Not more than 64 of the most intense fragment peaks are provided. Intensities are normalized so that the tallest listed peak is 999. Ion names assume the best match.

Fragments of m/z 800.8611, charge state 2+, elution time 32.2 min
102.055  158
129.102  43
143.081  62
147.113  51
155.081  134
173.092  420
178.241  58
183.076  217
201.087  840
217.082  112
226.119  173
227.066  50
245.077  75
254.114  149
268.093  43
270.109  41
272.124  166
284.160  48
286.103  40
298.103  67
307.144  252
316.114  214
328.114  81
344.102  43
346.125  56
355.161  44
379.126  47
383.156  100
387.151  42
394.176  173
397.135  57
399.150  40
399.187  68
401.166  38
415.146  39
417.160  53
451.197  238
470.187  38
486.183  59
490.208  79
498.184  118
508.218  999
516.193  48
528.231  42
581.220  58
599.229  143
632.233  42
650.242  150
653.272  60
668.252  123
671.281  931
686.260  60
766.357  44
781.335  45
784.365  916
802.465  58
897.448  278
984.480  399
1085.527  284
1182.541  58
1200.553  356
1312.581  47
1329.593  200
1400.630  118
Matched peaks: 147.113 (y1 +K), 307.144 (y2 +C[+57.0215]), 394.176 (y3 +S), 451.197 (y4 +G), 508.218 (y5 +G), 671.281 (y6 +Y), 784.365 (y7 +L), 897.448 (y8 +I), 984.480 (y9 +S), 1085.527 (y10 +T), 1200.553 (y11 +D), 1329.593 (y12 +E), 1400.630 (y13 +A), 201.087 (b2 +EA), 272.124 (b3 +A), 401.166 (b4 +E), 516.193 (b5 +D), 129.102 (y1-H2O), 490.208 (y5-H2O), 653.272 (y6-H2O), 766.357 (y7-H2O), 1182.541 (y11-H2O), 1312.581 (y12-NH3), 183.076 (b2-H2O), 254.114 (b3-H2O), 383.156 (b4-H2O), 498.184 (b5-H2O), 599.229 (b6-H2O), 686.260 (b7-H2O), 102.055 (a1), 173.092 (a2), 143.081 (int. AA), 217.082 (int. DT), 227.066 (int. ED-H2O), 245.077 (int. ED), 298.103 (int. AED-H2O), 316.114 (int. AED), 328.114 (int. EDT-H2O), 346.125 (int. EDT), 387.151 (int. AAED), 417.160 (int. AEDT)
What it could be:
#1 EAAEDTSILYGGSC[+57.0215]K, very strong
Modifications: carbamidomethylation on C14; Molecular formula: C66H105N17O27S; Precursor mass error: -0.6 ppm; Bonds covered: 13 of 14; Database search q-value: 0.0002; Protein: Triosephosphate isomerase (tpiA, A0A2M8TS90); Location: 655-669; Protein's organism: Prevotella intermedia; Neutral mass: 1599.708 Da; Residues the ladder does not order: E1-A2

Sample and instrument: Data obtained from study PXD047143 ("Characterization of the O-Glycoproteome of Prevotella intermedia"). Sample source (organism): Prevotella intermedia ATCC 25611 = DSM 20706. Recorded for this sample: strain: ATCC 25611. Protein digestion was performed with trypsin. Spectra from Orbitrap Fusion Lumos, fragmentation method HCD.